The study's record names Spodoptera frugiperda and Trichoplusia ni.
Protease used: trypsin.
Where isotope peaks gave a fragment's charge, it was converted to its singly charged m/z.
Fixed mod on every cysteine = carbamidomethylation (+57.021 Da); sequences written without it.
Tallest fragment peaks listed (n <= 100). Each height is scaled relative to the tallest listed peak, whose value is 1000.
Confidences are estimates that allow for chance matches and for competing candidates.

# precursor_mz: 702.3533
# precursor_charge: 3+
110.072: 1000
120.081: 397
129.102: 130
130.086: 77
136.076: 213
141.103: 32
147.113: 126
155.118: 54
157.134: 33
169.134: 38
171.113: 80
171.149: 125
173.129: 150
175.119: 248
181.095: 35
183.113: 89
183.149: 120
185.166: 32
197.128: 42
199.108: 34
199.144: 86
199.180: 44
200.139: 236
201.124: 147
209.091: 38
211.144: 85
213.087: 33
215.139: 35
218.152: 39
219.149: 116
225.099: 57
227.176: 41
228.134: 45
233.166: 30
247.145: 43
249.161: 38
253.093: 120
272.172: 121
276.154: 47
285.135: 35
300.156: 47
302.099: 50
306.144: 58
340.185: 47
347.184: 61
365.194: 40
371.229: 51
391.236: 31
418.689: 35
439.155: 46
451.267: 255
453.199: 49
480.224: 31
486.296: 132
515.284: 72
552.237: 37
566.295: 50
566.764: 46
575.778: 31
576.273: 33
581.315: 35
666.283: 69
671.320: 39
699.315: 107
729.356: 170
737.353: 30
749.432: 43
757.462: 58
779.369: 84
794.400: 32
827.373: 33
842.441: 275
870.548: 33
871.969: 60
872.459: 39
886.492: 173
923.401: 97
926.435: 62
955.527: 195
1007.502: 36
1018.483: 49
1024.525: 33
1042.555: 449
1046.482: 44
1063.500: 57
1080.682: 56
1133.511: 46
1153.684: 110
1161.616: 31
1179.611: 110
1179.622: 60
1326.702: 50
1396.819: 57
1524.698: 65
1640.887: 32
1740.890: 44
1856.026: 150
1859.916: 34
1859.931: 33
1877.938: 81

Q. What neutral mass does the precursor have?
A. 2104.038 Da, found by subtracting 1.00728 from the m/z and multiplying the difference by 3.

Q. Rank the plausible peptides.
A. NLHDGELFHSILYDYIR (near certain, 99%)

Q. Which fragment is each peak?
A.
- y1, 175.119
- y3, 451.267
- y4, 566.295
- y5, 729.356
- y6, 842.441
- y7, 955.527
- y8, 1042.555
- y9, 1179.611
- y10, 1326.702
- y14, 1740.890
- y15, 1877.938
- b2, 228.134
- b3, 365.194
- b4, 480.224
- b6, 666.283
- b7, 779.369
- b8, 926.435
- b9, 1063.500
- b10²⁺, 575.778
- y9-H2O, 1161.616
- y9-H2O²⁺, 581.315
- y15-H2O, 1859.916
- b3-H2O, 347.184
- b9-NH3, 1046.482
- b10-NH3, 1133.511
- b10-H2O²⁺, 566.764
- a2, 200.139
- int. SI-CO, 173.129
- int. SI-H2O, 183.113
- int. IL-CO, 199.180
- int. SI, 201.124
- int. HS, 225.099
- int. IL, 227.176
- int. HD, 253.093
- int. FH, 285.135
- int. GEL, 300.156
- int. DGE, 302.099
- int. HDGE, 439.155
- imm H, 110.072
- imm F, 120.081
- imm Y, 136.076
- b10²⁺ iso1, 576.273

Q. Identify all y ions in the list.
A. y1, y3, y4, y5, y6, y7, y8, y9, y10, y14 and y15.